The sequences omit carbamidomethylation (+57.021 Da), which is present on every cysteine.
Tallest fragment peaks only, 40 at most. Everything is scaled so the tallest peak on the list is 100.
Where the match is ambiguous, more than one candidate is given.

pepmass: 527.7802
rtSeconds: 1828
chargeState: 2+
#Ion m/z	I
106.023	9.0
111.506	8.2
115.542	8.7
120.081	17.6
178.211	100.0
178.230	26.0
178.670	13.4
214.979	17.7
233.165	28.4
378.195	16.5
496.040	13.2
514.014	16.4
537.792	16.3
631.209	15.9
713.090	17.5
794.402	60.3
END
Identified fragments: y4 (378.195) | y7 +SSK[+114.0429] (794.402) | a2 (233.165) | F immonium (120.081)
Putative peptide: LFSSK[+114.0429]SSGK (confidence 85%)
Modifications: a diglycine remnant of ubiquitin on K5; Calculated monoisotopic mass: 1053.5455 Da; Precursor mass error: +0.4 ppm; Bond coverage: 2 of 8; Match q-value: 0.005; From protein: Endoplasmic reticulum membrane protein complex subunit 7 (EMC7, Q9NPA0); Location: 217-225; Residues the ladder does not order: L1-F2, S3-K5, S6-K9

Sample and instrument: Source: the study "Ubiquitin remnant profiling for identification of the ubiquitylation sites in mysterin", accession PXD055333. Sample origin: Homo sapiens. Recorded for this sample: strain: HEK293T; material: cells; genotype: mysterin RZ finger mutant (H4509A) overexpression; extract: K-ε-GG ubiquitin remnant peptide enrichment. Cleaved with trypsin. The instrument in this experiment was Orbitrap Fusion Lumos; ions were fragmented by HCD.